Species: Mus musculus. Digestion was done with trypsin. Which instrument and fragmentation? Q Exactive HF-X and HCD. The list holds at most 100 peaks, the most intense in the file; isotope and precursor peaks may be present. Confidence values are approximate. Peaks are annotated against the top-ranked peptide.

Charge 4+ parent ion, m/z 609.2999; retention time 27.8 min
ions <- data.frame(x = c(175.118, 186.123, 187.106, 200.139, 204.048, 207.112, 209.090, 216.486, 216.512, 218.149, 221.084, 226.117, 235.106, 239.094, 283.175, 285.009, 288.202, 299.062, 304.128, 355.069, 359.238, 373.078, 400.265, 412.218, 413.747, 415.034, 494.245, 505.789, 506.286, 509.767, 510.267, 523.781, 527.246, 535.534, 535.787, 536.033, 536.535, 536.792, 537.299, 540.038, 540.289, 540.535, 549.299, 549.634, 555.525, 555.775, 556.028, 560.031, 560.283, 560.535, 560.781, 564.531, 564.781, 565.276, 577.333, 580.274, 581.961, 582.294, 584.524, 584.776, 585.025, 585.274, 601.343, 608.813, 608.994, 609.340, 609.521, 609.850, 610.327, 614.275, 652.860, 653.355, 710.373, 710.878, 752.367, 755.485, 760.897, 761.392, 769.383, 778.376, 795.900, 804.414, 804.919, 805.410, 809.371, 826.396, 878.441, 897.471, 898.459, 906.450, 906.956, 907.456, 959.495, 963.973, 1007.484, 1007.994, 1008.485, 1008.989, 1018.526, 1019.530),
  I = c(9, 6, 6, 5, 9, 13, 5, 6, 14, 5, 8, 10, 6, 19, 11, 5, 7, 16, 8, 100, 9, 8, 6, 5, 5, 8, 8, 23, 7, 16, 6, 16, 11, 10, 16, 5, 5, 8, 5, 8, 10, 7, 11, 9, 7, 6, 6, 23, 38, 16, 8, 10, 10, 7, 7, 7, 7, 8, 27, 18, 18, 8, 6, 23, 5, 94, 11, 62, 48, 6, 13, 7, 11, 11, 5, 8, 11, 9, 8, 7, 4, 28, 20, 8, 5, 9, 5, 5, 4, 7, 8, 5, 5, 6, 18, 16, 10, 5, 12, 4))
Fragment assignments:
| m/z | ion |
|---|---|
| 400.265 | y3 |
| 755.485 | y7 |
| 652.860 | y12++ |
| 710.373 | y13++ |
| 760.897 | y14++ |
| 804.414 | y15++ |
| 906.450 | y17++ |
| 963.973 | y18++ |
| 1007.484 | y19++ |
| 235.106 | b2 |
| 795.900 | y15-NH3++ |
| 304.128 | b3-H2O |
| 207.112 | a2 |
| 710.878 | y13++ M+1 |
| 761.392 | y14++ M+1 |
| 804.919 | y15++ M+1 |
| 906.956 | y17++ M+1 |
| 907.456 | y17++ M+2 |
| 1007.994 | y19++ M+1 |
Peptide call: FSSVSDGFSTDSTSHHGGKIPRK - 0.99
Chemical formula: C104H160N32O36; Bonds covered: 10 of 22; Protein match: Mediator of RNA polymerase II transcription subunit 13 (Med13, Q5SWW4); Position in protein: 348-370; Taxon: Mus musculus; Stretches of unproven order: F1-S2, S3-V4, G7-F8, S12-H16, G17-I20, P21-K23